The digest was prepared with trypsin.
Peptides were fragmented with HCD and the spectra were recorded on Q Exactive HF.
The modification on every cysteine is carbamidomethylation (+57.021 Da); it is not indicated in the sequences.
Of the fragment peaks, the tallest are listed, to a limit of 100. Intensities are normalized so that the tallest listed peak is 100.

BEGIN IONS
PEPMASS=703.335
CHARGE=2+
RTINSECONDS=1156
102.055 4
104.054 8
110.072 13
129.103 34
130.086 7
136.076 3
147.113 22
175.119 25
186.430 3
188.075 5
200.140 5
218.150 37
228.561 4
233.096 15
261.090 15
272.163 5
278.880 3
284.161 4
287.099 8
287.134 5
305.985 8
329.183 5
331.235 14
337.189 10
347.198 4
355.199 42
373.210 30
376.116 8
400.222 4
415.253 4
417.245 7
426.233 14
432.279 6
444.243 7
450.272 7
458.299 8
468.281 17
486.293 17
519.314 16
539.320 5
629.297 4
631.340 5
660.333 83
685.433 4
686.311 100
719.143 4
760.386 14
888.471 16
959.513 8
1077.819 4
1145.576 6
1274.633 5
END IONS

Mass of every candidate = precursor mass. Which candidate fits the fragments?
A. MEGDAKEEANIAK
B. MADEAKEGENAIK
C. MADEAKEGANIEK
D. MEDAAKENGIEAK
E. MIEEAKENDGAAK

D
Tally of matched b and y ions: 6 for A, 7 for B, 6 for C, 11 for D and 3 for E.

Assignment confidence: 99%
Annotation:
102.055 → immonium E
104.054 → immonium M
129.103 → y1-H2O
130.086 → y1-NH3
147.113 → y1
200.140 → y2-H2O
218.150 → y2
233.096 → a2
261.090 → b2
329.183 → y3-H2O
347.198 → y3
376.116 → b3
629.297 → y12-NH3^2
631.340 → y6
760.386 → y7
888.471 → y8
959.513 → y9
1145.576 → y11
1274.633 → y12